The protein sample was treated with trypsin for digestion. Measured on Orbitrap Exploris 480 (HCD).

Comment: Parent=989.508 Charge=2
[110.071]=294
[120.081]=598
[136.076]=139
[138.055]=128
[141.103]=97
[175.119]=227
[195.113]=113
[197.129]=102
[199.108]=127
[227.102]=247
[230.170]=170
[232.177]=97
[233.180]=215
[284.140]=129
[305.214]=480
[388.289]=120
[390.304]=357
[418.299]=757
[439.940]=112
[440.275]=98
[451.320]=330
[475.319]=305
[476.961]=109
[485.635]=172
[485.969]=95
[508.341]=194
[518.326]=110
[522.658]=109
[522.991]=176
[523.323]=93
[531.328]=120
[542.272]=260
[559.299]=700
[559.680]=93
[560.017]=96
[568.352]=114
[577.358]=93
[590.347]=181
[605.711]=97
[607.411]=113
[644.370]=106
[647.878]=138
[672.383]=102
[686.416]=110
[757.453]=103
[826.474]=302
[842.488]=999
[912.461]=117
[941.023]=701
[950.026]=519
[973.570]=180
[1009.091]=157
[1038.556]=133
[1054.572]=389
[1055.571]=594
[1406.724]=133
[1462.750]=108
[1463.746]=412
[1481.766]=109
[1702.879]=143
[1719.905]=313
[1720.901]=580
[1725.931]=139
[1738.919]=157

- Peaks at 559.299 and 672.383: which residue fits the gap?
  The step is 113.084; leucine or isoleucine (L/I) has residue mass 113.084 and matches it.

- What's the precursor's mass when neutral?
  With 1.00728 as the proton mass, (m/z − 1.00728) × 2 = 1977.001 Da.

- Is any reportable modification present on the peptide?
  Modified: yes (a TMTpro tag on the N-terminus and phosphorylation on S6).

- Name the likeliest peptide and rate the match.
  (tmtpro)-LGPNAS(ph)PDGLIPWTR
Confidence in the match: 99%

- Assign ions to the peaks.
  y(1) (175.12); whole tag (305.21); a(1) (390.30); b(1) (418.30); b(2) (475.32); y(4)-17 (542.27); y(4) (559.30); y(5) (672.38); b(4) (686.42); b(5) (757.45); b(6)-98 (826.47); y(7) (842.49); b(8)-98 (1038.56); y(9) (1054.57); y(14)-98 (1462.75)

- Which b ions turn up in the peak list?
  b1, b2, b4 and b5.

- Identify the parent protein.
  Signal transducer and activator of transcription 1-alpha/beta (STAT1, P42224), residues 527 to 541.

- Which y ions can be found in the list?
  y1, y4, y5, y7 and y9.

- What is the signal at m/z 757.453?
  The signal at m/z 757.453 is annotated b(5): the first 5 residues (LGPNA), charge 1+.